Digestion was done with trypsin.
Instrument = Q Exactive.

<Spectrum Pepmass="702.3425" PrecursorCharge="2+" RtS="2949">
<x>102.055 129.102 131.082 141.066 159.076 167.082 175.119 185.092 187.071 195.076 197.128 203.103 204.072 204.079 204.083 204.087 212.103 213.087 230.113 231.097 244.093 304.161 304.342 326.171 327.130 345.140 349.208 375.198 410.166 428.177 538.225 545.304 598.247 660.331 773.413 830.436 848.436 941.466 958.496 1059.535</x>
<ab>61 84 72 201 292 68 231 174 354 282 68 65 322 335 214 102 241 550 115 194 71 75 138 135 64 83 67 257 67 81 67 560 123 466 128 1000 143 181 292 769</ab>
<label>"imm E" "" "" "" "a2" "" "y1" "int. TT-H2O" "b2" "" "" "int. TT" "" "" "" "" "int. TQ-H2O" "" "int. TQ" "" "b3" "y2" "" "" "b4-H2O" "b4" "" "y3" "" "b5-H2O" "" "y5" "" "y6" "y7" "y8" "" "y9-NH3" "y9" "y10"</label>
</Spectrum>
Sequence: GEGTTQGLDGLAER [almost certain]
Chemical formula: C56H94N18O24 | Calculated mass: 1402.6688 Da | Error: +1.1 ppm | Intensity explained: 63% | Backbone bonds with an ion: 11 of 13 | Residues whose order the peaks leave open: G1-E2, G10-L11